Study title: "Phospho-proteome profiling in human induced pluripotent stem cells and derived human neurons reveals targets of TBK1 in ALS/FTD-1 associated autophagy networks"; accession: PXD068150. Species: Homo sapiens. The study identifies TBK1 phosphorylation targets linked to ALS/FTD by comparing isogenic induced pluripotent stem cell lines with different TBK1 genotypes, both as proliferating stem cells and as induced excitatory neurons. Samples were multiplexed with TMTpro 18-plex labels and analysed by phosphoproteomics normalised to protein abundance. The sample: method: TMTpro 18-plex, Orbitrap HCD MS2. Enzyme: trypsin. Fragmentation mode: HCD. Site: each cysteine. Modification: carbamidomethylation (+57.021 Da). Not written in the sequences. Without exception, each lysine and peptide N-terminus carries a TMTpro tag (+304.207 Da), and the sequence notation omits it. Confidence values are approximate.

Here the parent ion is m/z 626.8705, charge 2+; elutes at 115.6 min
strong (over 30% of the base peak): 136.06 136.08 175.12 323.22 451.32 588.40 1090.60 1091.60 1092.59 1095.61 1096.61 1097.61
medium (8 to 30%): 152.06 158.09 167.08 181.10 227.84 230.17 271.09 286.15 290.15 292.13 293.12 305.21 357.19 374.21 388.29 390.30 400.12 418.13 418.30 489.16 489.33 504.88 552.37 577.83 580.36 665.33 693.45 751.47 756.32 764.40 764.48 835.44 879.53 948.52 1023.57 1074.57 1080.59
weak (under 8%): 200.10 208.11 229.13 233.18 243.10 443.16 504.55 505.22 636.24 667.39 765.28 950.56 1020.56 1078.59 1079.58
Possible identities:
1. LAVYQAGAR: 0.99
Modified residues: only the fixed ones | Error: +0.3 ppm | Matched intensity: 29% | Backbone bonds with an ion: 7 of 8 | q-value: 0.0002 | Protein match: Apolipoprotein E (APOE, P02649) | Residues: 177-185 | Taxon: Homo sapiens | Neutral mass: 1251.726 Da | Residues the ladder does not order: G7-A8
Annotation:
| m/z | ion |
|---|---|
| 175.12 | y1 |
| 374.21 | y4 |
| 665.33 | y6 |
| 764.40 | y7 |
| 835.44 | y8 |
| 418.30 | b1 |
| 489.33 | b2 |
| 588.40 | b3 |
| 751.47 | b4 |
| 879.53 | b5 |
| 950.56 | b6 |
| 158.09 | y1-NH3 |
| 229.13 | y2-NH3 |
| 286.15 | y3-NH3 |
| 357.19 | y4-NH3 |
| 390.30 | a1 |
| 200.10 | internal-AGA |
| 136.08 | imm(Y) |
| 305.21 | tag ion |